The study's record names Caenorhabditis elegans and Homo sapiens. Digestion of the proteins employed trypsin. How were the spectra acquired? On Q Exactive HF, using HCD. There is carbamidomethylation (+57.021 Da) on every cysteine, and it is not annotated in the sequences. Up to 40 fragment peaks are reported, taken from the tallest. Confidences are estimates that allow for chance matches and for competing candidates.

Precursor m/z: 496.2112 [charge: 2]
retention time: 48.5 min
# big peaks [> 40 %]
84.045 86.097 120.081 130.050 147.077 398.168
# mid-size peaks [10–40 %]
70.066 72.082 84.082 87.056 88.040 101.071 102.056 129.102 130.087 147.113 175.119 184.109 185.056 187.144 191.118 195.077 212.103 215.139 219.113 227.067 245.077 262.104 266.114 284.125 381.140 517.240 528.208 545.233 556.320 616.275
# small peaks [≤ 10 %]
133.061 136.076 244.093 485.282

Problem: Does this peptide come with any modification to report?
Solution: Nope.

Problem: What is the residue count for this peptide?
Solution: 9 amino acid residues.

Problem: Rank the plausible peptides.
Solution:
1) NPADFANDQ (confident)

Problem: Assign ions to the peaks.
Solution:
y1 +Q	147.077
y2 +D	262.104
b2 +NP	212.103
b4 +AD	398.168
b5 +F	545.233
b6 +A	616.275
y1-NH3	130.050
y2-H2O	244.093
y2-NH3	245.077
b2-NH3	195.077
b3-NH3	266.114
b4-NH3	381.140
b5-NH3	528.208
a1	87.056
a2	184.109
a5	517.240
internal FA-CO	191.118
internal FA	219.113
internal PAD	284.125
imm(P)	70.066
imm(Q-NH3)	84.045
imm(D)	88.040
imm(Q)	101.071
imm(F)	120.081

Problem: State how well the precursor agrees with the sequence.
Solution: The calculated m/z equals 496.2094; accordingly, the error equals +3.6 ppm.